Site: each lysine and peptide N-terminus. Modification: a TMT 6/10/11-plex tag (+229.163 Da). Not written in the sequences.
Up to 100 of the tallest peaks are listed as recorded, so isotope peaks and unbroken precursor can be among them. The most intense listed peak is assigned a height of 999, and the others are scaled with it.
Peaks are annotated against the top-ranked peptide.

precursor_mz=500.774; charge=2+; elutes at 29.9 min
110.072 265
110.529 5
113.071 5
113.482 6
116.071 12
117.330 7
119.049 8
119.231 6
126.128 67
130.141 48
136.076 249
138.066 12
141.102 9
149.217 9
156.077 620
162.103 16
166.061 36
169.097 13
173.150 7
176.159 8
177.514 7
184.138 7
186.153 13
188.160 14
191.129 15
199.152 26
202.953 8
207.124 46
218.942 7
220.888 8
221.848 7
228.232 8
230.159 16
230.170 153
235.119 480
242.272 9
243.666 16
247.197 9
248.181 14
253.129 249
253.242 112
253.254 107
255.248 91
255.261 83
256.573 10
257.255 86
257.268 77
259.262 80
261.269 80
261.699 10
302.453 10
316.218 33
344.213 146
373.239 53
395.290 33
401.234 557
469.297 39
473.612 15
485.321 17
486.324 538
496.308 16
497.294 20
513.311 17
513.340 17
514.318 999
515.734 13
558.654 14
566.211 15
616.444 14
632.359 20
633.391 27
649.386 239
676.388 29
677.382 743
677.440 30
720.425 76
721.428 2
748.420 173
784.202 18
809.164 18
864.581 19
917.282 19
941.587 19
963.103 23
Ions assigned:
156.077 y1
253.129 y2
344.213 b1
401.234 b2
514.318 b3
677.382 b4
748.420 b5
138.066 y1-H2O
235.119 y2-H2O
496.308 b3-H2O
497.294 b3-NH3
316.218 a1
373.239 a2
486.324 a3
649.386 a4
720.425 a5
141.102 AP-CO internal
169.097 AP internal
110.072 immonium H
136.076 immonium Y
230.170 whole tag
126.128 tag reporter
130.141 tag reporter
721.428 a5+i
Leading candidate: NGIYAPH, 98%
PTMs: only the fixed ones | Theoretical neutral mass: 999.5341 Da | Intensity explained: 79% | Backbone bonds with an ion: 6 of 6 | Precursor neutral mass: 999.533 Da | Cleavage: one end was not made by the enzyme | Stretches of unproven order: none

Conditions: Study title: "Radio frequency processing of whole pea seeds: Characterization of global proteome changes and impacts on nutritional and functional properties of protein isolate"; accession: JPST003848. Sample species: Lathyrus oleraceus subsp. oleraceus. Protein isolate from pea seeds, TMT labelling, fractionation into 8 fractions per plex, LC-MS/MS on Q Exactive. Recorded for this sample: material: seed protein isolate. For digestion, trypsin was used. MS used: Q Exactive.